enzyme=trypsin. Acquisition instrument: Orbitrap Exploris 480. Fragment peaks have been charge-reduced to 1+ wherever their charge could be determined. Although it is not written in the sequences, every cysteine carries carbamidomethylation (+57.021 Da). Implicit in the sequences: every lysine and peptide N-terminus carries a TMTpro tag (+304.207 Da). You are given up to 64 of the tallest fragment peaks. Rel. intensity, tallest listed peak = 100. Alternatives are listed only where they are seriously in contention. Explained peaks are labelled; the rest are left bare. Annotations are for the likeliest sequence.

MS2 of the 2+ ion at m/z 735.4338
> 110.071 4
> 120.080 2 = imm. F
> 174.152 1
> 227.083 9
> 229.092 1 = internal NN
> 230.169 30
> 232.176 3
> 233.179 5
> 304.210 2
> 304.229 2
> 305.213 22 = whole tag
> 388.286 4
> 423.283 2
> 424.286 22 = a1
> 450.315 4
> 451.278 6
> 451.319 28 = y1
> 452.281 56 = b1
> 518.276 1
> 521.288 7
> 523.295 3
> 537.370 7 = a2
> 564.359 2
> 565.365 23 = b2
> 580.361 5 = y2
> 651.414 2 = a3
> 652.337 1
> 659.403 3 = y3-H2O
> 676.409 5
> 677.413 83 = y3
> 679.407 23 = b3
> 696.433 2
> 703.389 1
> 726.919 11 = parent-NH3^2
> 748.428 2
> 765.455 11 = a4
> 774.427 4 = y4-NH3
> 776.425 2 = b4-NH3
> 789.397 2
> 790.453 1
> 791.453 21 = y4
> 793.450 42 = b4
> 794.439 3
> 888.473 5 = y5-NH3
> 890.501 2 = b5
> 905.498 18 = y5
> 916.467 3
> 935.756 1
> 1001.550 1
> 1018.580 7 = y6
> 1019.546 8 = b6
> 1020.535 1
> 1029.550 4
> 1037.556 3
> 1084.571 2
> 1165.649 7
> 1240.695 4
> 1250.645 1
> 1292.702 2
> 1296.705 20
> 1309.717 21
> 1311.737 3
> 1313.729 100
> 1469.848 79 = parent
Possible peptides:
  FINNPEK 0.99
Monoisotopic mass: 1468.8535 Da | Matched intensity: 63% | Backbone bonds with an ion: 6 of 6 | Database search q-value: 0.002 | Termini: one end was not made by the enzyme | Residues the ladder does not order: none